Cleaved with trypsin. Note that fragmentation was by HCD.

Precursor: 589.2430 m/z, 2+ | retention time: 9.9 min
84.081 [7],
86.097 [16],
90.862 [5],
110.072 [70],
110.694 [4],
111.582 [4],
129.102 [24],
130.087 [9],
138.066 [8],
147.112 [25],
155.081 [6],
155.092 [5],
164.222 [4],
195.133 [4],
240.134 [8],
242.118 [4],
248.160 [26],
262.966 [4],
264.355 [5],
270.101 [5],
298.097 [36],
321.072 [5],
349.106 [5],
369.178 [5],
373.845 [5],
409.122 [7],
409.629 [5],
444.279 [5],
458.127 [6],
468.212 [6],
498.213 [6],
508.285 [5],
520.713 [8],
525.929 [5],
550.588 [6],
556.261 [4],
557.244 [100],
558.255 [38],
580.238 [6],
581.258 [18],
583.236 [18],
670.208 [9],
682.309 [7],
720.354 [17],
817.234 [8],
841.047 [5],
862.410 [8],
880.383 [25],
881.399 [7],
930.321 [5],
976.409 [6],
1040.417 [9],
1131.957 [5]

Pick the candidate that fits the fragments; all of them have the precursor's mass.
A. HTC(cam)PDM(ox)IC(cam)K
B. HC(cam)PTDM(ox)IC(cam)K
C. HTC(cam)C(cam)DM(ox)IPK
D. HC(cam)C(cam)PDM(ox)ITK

D fits best. A count of matched b and y ions gives 3 for A, 5 for B, 3 for C and 13 for D.

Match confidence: 0.99
Annotation: 84.081 is imm(K-NH3), 86.097 is imm(L/I), 110.072 is imm(H), 129.102 is y1-H2O, 130.087 is y1-NH3, 147.112 is y1, 248.160 is y2, 270.101 is a2, 298.097 is b2, 409.122 is b6²⁺, 444.279 is y4-CH4SO, 458.127 is b3, 508.285 is y4, 520.713 is y8²⁺, 557.244 is parent-CH4SO²⁺, 580.238 is parent-H2O²⁺, 670.208 is b5, 720.354 is y6, 817.234 is b6, 880.383 is y7, 930.321 is b7, 1040.417 is y8